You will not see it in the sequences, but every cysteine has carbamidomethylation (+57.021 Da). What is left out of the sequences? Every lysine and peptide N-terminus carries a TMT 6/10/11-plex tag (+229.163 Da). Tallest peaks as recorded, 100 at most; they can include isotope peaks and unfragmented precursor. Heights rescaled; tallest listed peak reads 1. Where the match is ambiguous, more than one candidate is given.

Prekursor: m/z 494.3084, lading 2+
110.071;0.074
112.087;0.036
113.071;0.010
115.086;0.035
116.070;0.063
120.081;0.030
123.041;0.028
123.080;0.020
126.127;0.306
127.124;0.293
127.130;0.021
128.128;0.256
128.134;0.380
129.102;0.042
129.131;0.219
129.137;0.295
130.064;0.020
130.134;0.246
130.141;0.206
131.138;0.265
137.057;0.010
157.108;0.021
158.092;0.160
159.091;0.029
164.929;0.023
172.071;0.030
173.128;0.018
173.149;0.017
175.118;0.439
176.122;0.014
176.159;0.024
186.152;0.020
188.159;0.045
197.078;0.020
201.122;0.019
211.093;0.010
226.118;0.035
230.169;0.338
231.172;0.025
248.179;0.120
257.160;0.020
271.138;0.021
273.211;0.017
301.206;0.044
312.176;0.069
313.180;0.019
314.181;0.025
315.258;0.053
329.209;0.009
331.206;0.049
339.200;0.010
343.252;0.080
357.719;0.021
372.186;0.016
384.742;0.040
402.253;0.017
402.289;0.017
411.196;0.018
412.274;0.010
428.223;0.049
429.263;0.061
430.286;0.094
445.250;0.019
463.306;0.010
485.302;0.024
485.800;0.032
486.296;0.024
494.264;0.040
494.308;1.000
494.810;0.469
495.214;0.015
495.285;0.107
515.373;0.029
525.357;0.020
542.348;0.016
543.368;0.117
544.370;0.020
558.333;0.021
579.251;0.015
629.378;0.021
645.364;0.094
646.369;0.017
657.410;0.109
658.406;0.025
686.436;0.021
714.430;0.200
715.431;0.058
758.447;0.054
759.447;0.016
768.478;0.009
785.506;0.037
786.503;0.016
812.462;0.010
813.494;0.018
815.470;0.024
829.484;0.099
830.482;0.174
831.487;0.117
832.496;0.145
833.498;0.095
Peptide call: LSLNGVR
Conf.: secure, 99%
Other possibilities: none
Modifications: only the fixed ones
Monoisotopic mass: 986.6076 Da
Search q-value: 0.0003
Fragment annotation:
y1	175.118
y3	331.206
y4	445.250
y5	558.333
y6	645.364
b1	343.252
b2	430.286
b3	543.368
b4	657.410
b5	714.430
b6	813.494
y1-H2O	157.108
y1-NH3	158.092
y2-NH3	257.160
y3-NH3	314.181
y4-NH3	428.223
b2-H2O	412.274
b3-H2O	525.357
a1	315.258
a2	402.289
a3	515.373
a5	686.436
a6	785.506
prec-H2O++	485.302
prec-NH3++	485.800
prec++	494.308
int(NG)	172.071
int(SL-CO)	173.128
int(SL)	201.122
int(NGV)	271.138
int(SLNG)	372.186
R-NH3 immonium	112.087
tag ion	230.169
reporter	126.127
reporter	127.124
reporter	127.130
reporter	128.128
reporter	128.134
reporter	129.131
reporter	129.137
reporter	130.134
reporter	130.141
reporter	131.138
y1 iso1	176.122
tag ion iso1	231.172
prec++ iso1	494.810
b3 iso1	544.370
y6 iso1	646.369
b5 iso1	715.431
a6 iso1	786.503

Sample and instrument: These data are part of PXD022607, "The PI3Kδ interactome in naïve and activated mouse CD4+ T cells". The sample material stems from Mus musculus. Sample conditions: material: CD4+ T cell blasts; extract: streptavidin affinity purification; mixed: p110δ-AviTag vs control pull-down, unstimulated vs TCR-stimulated. The protein sample was treated with trypsin for digestion. The measurements used Q Exactive Plus as the mass spectrometer and HCD for fragmentation.